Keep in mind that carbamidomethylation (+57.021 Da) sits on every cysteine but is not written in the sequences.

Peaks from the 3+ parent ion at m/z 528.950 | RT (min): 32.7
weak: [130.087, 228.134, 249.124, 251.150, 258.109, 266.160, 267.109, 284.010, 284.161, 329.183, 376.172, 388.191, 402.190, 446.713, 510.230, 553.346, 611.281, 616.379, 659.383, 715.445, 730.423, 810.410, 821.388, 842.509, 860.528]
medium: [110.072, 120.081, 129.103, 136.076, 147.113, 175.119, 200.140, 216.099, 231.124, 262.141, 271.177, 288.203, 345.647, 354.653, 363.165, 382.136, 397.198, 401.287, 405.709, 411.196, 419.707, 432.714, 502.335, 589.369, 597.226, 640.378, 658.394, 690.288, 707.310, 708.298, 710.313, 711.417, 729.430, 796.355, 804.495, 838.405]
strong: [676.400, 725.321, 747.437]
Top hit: KHEDTNLASSTLLR
Probability: 0.50
Next best: KHEDTNLASSTIIR [0.50]
Leucine and isoleucine cannot be told apart here.
Matched peaks (first sequence): Imm-H (110.072); y1 (175.119); NL-CO internal (200.140); TN internal (216.099); NL internal (228.134); b2 (266.160); HE internal (267.109); y2-NH3 (271.177); y2 (288.203); TNL internal (329.183); b6-NH3(2+) (354.653); b6(2+) (363.165); HED internal (382.136); y3 (401.287); b7-NH3(2+) (411.196); b7(2+) (419.707); b8-NH3(2+) (446.713); y4 (502.335); b4 (510.230); y5 (589.369); b5 (611.281); y6-H2O (658.394); y6 (676.400); b6-H2O (707.310); b6-NH3 (708.298); b6 (725.321); y7-H2O (729.430); y7 (747.437); a7 (810.410); b7-NH3 (821.388); b7 (838.405); y8-H2O (842.509); y8 (860.528)

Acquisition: The sample originates from Homo sapiens. Fragmentation used: HCD.